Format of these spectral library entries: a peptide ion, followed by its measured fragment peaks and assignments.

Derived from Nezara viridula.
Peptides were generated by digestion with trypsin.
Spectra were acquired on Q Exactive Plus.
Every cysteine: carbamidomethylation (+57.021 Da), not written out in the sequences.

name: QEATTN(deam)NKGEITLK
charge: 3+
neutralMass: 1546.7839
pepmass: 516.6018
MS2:
  110.071 64
  129.102 482 "y1-H2O"
  130.086 149 "y1-NH3"
  145.097 43
  147.113 387 "y1"
  157.097 25
  173.092 52
  175.120 48
  185.056 39
  187.107 46
  195.075 49
  201.123 38
  202.081 57
  209.140 39
  212.103 31
  213.087 55
  217.082 25
  226.118 37
  228.171 87
  229.118 36
  230.114 26 "a2"
  232.140 49
  240.097 42 "b2-H2O"
  241.081 84 "b2-NH3"
  246.181 999
  258.108 33 "b2"
  260.197 64 "y2"
  272.124 458
  272.170 229
  343.079 87
  343.197 580
  361.207 109
  361.246 33 "y3"
  371.192 333
  394.748 33 "y7++"
  413.170 29 "b4-NH3"
  418.229 100
  451.768 200 "y8++"
  460.253 28
  498.919 25
  499.289 83
  503.246 41
  504.925 89
  509.283 87 "y9++"
  510.598 157 "prec-H2O+++"
  550.800 44 "y10-H2O++"
  559.806 143 "y10++"
  603.376 33 "y5"
  610.331 109 "y11++"
  628.254 73 "b6-H2O"
  631.330 68
  637.341 25 "y12-NH3++"
  645.849 79 "y12++"
  655.353 25
  660.393 178 "y6"
  689.304 25
  719.350 57
  788.489 38 "y7"
  797.466 51
  804.387 26
  805.376 33
  920.394 53
  934.488 52
  1017.560 26 "y9"
$$$$
Confidence in the match: good, 95%
Close rivals: QEATTNN(deam)KGEITLK, speculative, 5%

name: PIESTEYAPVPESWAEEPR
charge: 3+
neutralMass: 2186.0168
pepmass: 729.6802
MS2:
  159.091 57 "W immonium"
  169.133 174 "internal PV-CO"
  175.118 28 "y1"
  183.149 80 "a2"
  197.128 72 "internal PV"
  199.107 148 "internal PE-CO"
  211.144 55 "b2"
  227.102 251 "internal PE"
  255.144 31 "y2-NH3"
  272.171 314 "y2"
  296.122 38 "internal PES-H2O"
  314.134 119 "internal PES"
  340.186 139 "b3"
  385.675 19 "y6-NH3++"
  401.213 72 "y3"
  409.207 20 "b4-H2O"
  410.689 40
  427.218 59 "b4"
  446.208 81
  472.217 29
  482.202 23
  492.243 30
  494.731 64
  500.208 19
  510.256 35 "b5-H2O"
  516.209 21 "internal WAEE"
  528.269 31 "b5"
  530.256 125 "y4"
  534.218 24
  541.748 76 "y9-H2O++"
  550.753 502 "y9++"
  552.235 35
  559.263 21
  559.764 27
  601.293 258 "y5"
  608.797 29
  621.286 22
  629.316 21 "a6"
  639.297 70 "b6-H2O"
  657.308 218 "b6"
  663.259 25
  679.302 26
  681.270 31
  700.292 22 "internal PESWAE"
  784.352 19
  787.371 155 "y6"
  792.381 49
  802.359 45 "b7-H2O"
  820.370 192 "b7"
  829.339 33
  855.388 55
  863.416 64 "a8"
  873.398 131 "b8-H2O"
  874.402 467 "y7"
  891.407 341 "b8"
  985.433 20 "y8-H2O"
  988.461 39 "b9"
  1003.445 137 "y8"
  1082.491 32 "y9-H2O"
  1083.480 30 "y9-NH3"
  1087.529 93 "b10"
  1100.498 999 "y9"
  1199.569 33 "y10"
  1296.622 119 "y11"
$$$$
Confidence in the match: firm, 99%